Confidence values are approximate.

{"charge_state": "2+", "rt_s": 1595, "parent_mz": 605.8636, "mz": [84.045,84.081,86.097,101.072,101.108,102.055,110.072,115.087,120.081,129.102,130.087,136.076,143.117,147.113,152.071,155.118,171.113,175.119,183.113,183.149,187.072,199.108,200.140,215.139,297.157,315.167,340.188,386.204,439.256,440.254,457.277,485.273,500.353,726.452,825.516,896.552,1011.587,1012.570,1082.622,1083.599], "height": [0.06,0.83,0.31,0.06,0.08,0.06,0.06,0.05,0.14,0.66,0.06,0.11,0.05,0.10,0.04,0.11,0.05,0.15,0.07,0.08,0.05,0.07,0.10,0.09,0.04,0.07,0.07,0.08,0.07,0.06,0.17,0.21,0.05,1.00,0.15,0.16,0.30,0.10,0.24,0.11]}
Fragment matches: y1 +R = 175.119; y4 +IVI = 500.353; y6 +PE = 726.452; y7 +V = 825.516; y8 +A = 896.552; y9 +D = 1011.587; y10 +A = 1082.622; b2 +KA = 200.140; b3 +D = 315.167; b4 +A = 386.204; b5 +V = 485.273; b2-NH3 = 183.113; b3-H2O = 297.157; a1 = 101.108; a5 = 457.277; int AV-CO = 143.117; int AV = 171.113; int AD = 187.072; int PEI = 340.188; int VPEI = 439.256; imm. E-H2O = 84.045; imm. K-NH3 = 84.081; imm. L/I = 86.097; imm. E = 102.055
Matches:
  KADAVPEIVIR, 0.99
Mods: none; Chemical formula: C54H95N15O16; Monoisotopic mass: 1209.7081 Da; Share of listed intensity explained: 70%; Bonds covered: 7 of 10; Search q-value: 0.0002; Species: Anaerostipes caccae; Precursor neutral mass: 1209.713 Da

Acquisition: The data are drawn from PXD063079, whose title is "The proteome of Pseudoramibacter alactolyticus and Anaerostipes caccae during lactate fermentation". The study's record names Anaerostipes caccae and Pseudoramibacter alactolyticus. Sample conditions: material: cells; time: mid-exponential phase. The peptides come from proteins digested with trypsin. The instrument was Q Exactive, and the fragmentation method was HCD.